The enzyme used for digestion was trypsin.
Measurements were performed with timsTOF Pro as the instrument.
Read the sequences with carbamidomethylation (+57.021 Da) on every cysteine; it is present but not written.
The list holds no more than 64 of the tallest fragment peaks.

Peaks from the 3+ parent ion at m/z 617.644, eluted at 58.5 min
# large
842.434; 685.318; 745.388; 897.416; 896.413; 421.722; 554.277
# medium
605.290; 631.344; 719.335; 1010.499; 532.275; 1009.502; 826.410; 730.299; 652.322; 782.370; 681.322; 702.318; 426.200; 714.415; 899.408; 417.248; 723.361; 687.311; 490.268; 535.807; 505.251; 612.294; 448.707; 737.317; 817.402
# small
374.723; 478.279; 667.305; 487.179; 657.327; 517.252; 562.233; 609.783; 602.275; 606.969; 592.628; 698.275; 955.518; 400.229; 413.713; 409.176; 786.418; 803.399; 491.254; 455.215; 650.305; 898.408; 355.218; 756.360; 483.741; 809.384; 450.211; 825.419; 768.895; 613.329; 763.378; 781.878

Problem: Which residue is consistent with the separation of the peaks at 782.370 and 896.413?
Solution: Here the gap is 114.043, a match for asparagine (N) with its residue mass of 114.043.

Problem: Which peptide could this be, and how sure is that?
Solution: VVSHMMPNLPNVDLER
Reliability: 99%

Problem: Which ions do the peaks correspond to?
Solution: y3 = 417.248, y7(2+) = 421.722, internal PNVD = 426.200, b8(2+) = 448.707, internal SHMM = 487.179, b9(2+) = 505.251, y4 = 532.275, b5 = 554.277, y5-H2O = 613.329, y5 = 631.344, a6 = 657.327, b6-H2O = 667.305, b6 = 685.318, y6 = 745.388, b7 = 782.370, y7-NH3 = 825.419, y7 = 842.434, b8 = 896.413, b8 iso1 = 897.416, y8 = 955.518, b9 = 1009.502, b9 iso1 = 1010.499

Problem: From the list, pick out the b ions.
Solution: b5, b6, b7, b8 and b9.